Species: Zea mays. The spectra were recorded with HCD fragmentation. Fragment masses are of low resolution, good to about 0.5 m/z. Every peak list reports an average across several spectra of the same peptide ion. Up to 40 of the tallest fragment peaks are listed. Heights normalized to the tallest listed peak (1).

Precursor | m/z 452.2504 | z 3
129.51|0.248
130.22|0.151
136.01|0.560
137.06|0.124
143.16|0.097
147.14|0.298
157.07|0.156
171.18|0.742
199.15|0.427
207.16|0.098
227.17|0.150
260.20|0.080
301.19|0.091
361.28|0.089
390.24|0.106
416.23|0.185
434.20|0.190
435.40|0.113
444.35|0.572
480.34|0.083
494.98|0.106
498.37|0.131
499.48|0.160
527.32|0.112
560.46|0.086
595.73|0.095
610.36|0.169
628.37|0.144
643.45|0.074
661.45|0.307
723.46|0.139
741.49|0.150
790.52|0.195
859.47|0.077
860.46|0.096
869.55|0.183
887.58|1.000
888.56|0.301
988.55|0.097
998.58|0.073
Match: VGIPTPEYHTLK
Conf.: 0.99
Runners-up: none in contention
Modified residues: none | Molecular formula: C63H99N15O18 | Explained intensity: 53% | Bond coverage: 10 of 11 | Stretches of unproven order: I3-P4
Peaks accounted for: 147.14: y1; 260.20: y2; 361.28: y3; 498.37: y4; 661.45: y5; 790.52: y6; 887.58: y7; 444.35: y7++; 988.55: y8; 494.98: y8++; 628.37: y11++; 157.07: b2; 480.34: y4-H2O; 643.45: y5-H2O; 869.55: y7-H2O; 136.01: Y immonium; 888.56: y7 isotope